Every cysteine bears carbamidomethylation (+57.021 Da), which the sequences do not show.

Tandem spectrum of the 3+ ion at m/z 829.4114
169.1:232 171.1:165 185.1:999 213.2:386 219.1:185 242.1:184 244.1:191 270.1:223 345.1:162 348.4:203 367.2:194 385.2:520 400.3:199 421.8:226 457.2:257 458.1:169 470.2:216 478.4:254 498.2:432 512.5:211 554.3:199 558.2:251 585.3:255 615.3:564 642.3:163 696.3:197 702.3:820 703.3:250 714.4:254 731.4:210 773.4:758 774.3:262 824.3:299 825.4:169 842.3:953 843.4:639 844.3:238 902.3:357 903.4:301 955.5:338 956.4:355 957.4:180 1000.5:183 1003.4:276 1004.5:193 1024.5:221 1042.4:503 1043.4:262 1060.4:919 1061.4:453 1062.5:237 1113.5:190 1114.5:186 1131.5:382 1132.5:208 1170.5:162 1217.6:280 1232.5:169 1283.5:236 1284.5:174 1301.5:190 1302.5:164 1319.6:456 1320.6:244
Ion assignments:
| m/z | ion |
|---|---|
| 400.3 | y3 |
| 457.2 | y4 |
| 558.2 | y5 |
| 615.3 | y6 |
| 702.3 | y7 |
| 773.4 | y8 |
| 902.3 | y9 |
| 1003.4 | y10 |
| 1060.4 | y11 |
| 1131.5 | y12 |
| 1232.5 | y13 |
| 1319.6 | y14 |
| 213.2 | b2 |
| 1042.4 | y11-H2O |
| 1113.5 | y12-H2O |
| 185.1 | a2 |
| 703.3 | y7 M+1 |
| 774.3 | y8 M+1 |
| 1004.5 | y10 M+1 |
| 1061.4 | y11 M+1 |
| 1132.5 | y12 M+1 |
| 1320.6 | y14 M+1 |
Top hit: VIPATDLSEQISTAGTEASGTGNMK(+8.01) - high, 99%
PTMs: a heavy SILAC label on K25; Precursor error: +1.1 ppm; Bonds covered: 13 of 24

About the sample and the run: Sampled organism(s): Homo sapiens. These spectra were measured on Orbitrap Fusion. Fragment tolerance: 0.5 m/z.